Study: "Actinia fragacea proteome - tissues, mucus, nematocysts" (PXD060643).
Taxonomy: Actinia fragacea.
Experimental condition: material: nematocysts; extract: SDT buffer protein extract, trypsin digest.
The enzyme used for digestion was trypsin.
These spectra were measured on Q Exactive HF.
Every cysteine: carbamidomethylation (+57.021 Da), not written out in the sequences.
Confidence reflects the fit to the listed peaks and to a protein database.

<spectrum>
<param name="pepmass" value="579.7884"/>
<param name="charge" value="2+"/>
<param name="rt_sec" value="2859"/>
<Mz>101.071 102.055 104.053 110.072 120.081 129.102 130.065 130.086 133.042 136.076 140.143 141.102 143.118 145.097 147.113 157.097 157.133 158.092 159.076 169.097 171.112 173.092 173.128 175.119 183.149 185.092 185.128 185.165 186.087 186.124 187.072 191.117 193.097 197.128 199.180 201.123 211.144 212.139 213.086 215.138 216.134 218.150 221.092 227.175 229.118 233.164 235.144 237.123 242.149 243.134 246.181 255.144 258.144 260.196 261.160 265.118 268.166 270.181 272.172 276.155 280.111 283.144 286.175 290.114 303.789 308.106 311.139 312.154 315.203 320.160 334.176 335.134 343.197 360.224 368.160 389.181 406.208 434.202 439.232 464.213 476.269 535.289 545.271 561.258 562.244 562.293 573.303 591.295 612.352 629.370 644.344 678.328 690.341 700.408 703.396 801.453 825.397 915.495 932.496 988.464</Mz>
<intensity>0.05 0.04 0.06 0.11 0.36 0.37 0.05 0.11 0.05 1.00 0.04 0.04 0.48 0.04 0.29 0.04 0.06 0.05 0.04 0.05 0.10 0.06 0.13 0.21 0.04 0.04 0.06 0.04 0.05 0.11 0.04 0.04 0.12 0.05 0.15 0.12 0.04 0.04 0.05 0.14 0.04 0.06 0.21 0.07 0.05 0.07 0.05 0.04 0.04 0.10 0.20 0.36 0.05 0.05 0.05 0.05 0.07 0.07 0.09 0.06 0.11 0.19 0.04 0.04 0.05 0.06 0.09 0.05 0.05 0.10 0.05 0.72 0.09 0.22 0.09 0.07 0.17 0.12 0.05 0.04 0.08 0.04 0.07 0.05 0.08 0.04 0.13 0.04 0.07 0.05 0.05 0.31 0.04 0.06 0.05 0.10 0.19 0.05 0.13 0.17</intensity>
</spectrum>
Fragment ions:
102.06 Imm-E
120.08 Imm-F
129.10 y1-H2O
130.09 y1-NH3
136.08 Imm-Y
143.12 a2
147.11 y1
171.11 b2
258.14 y2-H2O
276.16 y2
334.18 b3
476.27 y4
591.30 y5
678.33 y6
825.40 y7
988.46 y8
Rank 1: GIYFSDSLEK (confidence 0.99)
Mods: none; Intensity explained: 34%; Cleavages seen: 7 of 9; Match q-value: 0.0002; Observed mass: 1157.562 Da